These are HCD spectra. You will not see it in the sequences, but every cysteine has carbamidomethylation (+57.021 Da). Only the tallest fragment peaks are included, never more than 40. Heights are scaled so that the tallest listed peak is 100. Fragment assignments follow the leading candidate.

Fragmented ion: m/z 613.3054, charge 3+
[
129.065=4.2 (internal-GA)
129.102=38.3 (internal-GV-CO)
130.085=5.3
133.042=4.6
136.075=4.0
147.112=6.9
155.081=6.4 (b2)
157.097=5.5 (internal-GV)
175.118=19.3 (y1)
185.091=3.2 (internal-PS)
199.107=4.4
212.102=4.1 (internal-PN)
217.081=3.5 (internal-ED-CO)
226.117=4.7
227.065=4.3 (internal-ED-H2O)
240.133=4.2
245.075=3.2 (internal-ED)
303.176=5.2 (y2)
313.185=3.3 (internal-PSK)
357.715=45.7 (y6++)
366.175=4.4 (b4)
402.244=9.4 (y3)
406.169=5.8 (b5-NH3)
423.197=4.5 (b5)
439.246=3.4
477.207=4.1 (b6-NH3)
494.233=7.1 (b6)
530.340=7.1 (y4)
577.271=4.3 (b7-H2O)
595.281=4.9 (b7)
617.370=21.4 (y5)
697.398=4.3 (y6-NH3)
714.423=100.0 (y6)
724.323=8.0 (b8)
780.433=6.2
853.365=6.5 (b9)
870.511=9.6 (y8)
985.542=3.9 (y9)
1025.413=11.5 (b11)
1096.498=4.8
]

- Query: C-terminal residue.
  That is arginine (R).

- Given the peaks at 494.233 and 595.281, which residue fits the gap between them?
  The difference is 101.048, which corresponds to threonine (T), residue mass 101.048.

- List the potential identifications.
  PGPNGATEEDGVPSKVQR
Match probability: 0.99

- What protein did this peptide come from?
  Choline-phosphate cytidylyltransferase A (PCYT1A, P49585), residues 19 to 36.